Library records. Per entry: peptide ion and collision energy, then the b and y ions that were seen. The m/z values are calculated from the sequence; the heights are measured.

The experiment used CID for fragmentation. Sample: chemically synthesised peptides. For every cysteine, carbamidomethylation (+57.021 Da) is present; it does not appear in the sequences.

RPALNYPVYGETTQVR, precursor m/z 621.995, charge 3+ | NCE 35
175.119 2 y(1)
219.645 1 b(4)^2
252.150 1 y(4)^2
254.161 1 b(2)
274.187 26 y(2)
302.674 1 y(5)^2
325.198 1 b(3)
358.198 19 b(6)^2
367.196 3 y(6)^2
395.706 3 y(7)^2
402.246 22 y(3)
406.724 64 b(7)^2
438.282 3 b(4)
456.259 80 b(8)^2
477.238 100 y(8)^2
503.294 44 y(4)
537.790 100 b(9)^2
552.325 16 b(5)
566.301 54 b(10)^2
575.299 38 y(10)^2
604.341 77 y(5)
630.822 8 b(11)^2
656.830 4 y(11)^2
681.346 67 b(12)^2
713.852 4 y(12)^2
715.389 62 b(6)
731.870 23 b(13)^2
733.384 29 y(6)
770.394 1 y(13)^2
790.405 86 y(7)
795.899 47 b(14)^2
805.912 2 y(14)^2
845.433 56 b(15)^2
854.439 1 y(15)^2
911.510 88 b(8)
953.469 73 y(8)
1052.537 5 y(9)
1074.573 9 b(9)
1131.595 4 b(10)
1149.590 4 y(10)
1260.637 1 b(11)
1426.696 1 y(12)
1462.733 1 b(13)

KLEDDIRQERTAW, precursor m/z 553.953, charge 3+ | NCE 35
205.097 1 y(1)
242.186 1 b(2)
267.145 1 y(4)^2
276.134 1 y(2)
371.229 1 b(3)
377.182 1 y(3)
395.696 1 y(6)^2
435.738 1 b(7)^2
486.256 2 b(4)
499.767 1 b(8)^2
530.288 100 y(8)^2
533.283 1 y(4)
564.288 1 b(9)^2
587.802 3 y(9)^2
601.283 20 b(5)
642.339 1 b(10)^2
645.315 3 y(10)^2
662.326 1 y(5)
709.837 15 y(11)^2
714.367 1 b(6)
728.381 1 b(12)^2
766.379 32 y(12)^2
790.384 1 y(6)
870.468 1 b(7)
1059.569 1 y(8)
1127.569 1 b(9)
1289.623 1 y(10)

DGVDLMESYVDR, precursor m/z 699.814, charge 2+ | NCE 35
272.124 15 b(3)
290.146 11 y(2)
387.151 16 b(4)
389.214 16 y(3)
450.200 1 y(7)^2
500.235 38 b(5)
552.278 27 y(4)
564.255 3 y(9)^2
613.790 13 y(10)^2
631.276 39 b(6)
639.310 57 y(5)
642.300 6 y(11)^2
760.318 29 b(7)
768.352 88 y(6)
847.350 15 b(8)
899.393 100 y(7)
1010.414 10 b(9)
1012.477 22 y(8)
1109.482 17 b(10)
1127.504 68 y(9)
1224.509 5 b(11)
1226.572 1 y(10)

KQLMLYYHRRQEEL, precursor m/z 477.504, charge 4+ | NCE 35
129.084 1 b(2)^2
251.146 1 b(4)^2
257.161 1 b(2)
261.145 1 y(2)
277.487 1 y(6)^3
307.688 1 b(5)^2
323.174 1 y(7)^3
359.857 1 b(8)^3
370.245 13 b(3)
377.528 7 y(8)^3
390.187 1 y(3)
411.890 10 b(9)^3
415.728 2 y(6)^2
431.883 32 y(9)^3
463.924 4 b(10)^3
469.577 12 y(10)^3
484.257 32 y(7)^2
501.285 34 b(4)
506.610 1 b(11)^3
513.258 4 y(11)^3
518.246 1 y(4)
539.281 1 b(8)^2
549.624 5 b(12)^3
550.952 6 y(12)^3
565.789 61 y(8)^2
614.369 26 b(5)
617.332 1 b(9)^2
647.320 100 y(9)^2
674.347 1 y(5)
695.382 2 b(10)^2
703.862 37 y(10)^2
759.412 1 b(11)^2
769.383 6 y(11)^2
777.433 4 b(6)
830.448 1 y(6)
888.454 1 b(13)^2
940.496 1 b(7)
967.507 1 y(7)
1077.555 1 b(8)

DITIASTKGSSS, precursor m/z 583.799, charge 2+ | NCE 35
193.082 4 y(2)
229.118 6 b(2)
280.114 1 y(3)
327.159 1 y(7)^2
330.166 11 b(3)
337.135 3 y(4)
362.677 1 y(8)^2
415.735 2 b(8)^2
419.219 1 y(9)^2
443.250 13 b(4)
444.245 3 b(9)^2
465.230 10 y(5)
469.743 7 y(10)^2
514.287 24 b(5)
526.285 2 y(11)^2
531.277 10 b(11)^2
566.278 100 y(6)
601.319 6 b(6)
653.310 37 y(7)
702.367 4 b(7)
724.347 61 y(8)
830.462 9 b(8)
837.431 12 y(9)
887.483 3 b(9)
938.479 15 y(10)
974.515 19 b(10)
1051.563 1 y(11)
1061.547 4 b(11)

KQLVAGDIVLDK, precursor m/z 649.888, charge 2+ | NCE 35
257.161 7 b(2)
262.140 16 y(2)
299.190 1 b(6)^2
370.245 10 b(3)
375.224 19 y(3)
380.216 1 y(7)^2
413.245 1 b(8)^2
415.735 1 y(8)^2
462.779 1 b(9)^2
465.269 2 y(9)^2
469.313 21 b(4)
474.292 13 y(4)
540.350 15 b(5)
576.835 79 b(11)^2
585.840 16 y(11)^2
587.376 37 y(5)
597.372 3 b(6)
702.403 7 y(6)
712.399 26 b(7)
759.425 55 y(7)
825.483 12 b(8)
830.462 98 y(8)
924.551 25 b(9)
929.530 75 y(9)
1037.635 22 b(10)
1042.614 100 y(10)
1152.662 29 b(11)
1170.673 65 y(11)

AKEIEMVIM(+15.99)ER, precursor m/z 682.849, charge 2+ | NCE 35
200.139 8 b(2)
286.158 6 b(5)^2
304.162 9 y(2)
329.182 21 b(3)
332.178 1 y(5)^2
397.699 4 y(6)^2
401.212 1 b(7)^2
442.266 31 b(4)
451.197 29 y(3)
462.220 1 y(7)^2
531.272 1 b(9)^2
564.281 58 y(4)
571.309 25 b(5)
583.283 5 y(9)^2
595.793 4 b(10)^2
647.331 40 y(10)^2
663.349 44 y(5)
702.349 15 b(6)
794.390 87 y(6)
801.417 34 b(7)
914.502 21 b(8)
923.432 100 y(7)
1036.517 69 y(8)
1061.537 9 b(9)
1165.559 80 y(9)
1190.580 11 b(10)
1293.654 1 y(10)